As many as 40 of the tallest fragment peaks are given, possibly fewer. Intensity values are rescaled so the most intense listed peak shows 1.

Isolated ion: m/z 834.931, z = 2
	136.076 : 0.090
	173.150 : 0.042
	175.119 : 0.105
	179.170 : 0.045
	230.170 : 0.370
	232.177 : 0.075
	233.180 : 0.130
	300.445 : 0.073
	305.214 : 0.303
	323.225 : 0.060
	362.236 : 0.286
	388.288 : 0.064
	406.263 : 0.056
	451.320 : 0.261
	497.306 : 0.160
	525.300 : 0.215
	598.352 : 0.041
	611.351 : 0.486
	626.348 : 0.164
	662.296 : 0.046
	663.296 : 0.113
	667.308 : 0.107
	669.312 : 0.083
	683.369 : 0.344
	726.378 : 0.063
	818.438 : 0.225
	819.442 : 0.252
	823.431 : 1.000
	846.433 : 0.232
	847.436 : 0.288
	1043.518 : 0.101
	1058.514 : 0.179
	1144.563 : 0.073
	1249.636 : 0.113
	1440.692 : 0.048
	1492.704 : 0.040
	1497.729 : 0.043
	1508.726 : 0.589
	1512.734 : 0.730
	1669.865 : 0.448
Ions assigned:
  451.320 y1 +K[+304.2071]
  611.351 y2 +C[+57.0215]
  726.378 y3 +D
  823.431 y4 +P
  1043.518 y6 +GY
  1144.563 y7 +T
  362.236 b1 +[+304.2071]-G
  525.300 b2 +Y
  626.348 b3 +T
  683.369 b4 +G
  846.433 b5 +Y
  1058.514 b7 +PD
  497.306 a2
  598.352 a3
  818.438 a5
  136.076 immonium Y
  305.214 intact tag
Candidate: [+304.2071]-GYTGYPDC[+57.0215]K[+304.2071], probability 99%
Molecular formula: C62[13C]14H115N13[15N]4O22S | Calculated mass: 1667.8474 Da | Taxon: Homo sapiens | Observed mass: 1667.847 Da | Stretches of unproven order: none

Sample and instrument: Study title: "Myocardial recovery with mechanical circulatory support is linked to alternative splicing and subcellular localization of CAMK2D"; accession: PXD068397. Source organism: Homo sapiens. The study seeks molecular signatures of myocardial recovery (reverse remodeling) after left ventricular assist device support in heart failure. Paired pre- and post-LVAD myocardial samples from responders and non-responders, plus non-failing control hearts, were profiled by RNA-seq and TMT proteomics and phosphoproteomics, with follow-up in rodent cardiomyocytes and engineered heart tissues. The digest was prepared with trypsin. Recorded on Q Exactive HF-X. Processing: isotope clusters collapsed and converted to charge 1; other peaks left as measured.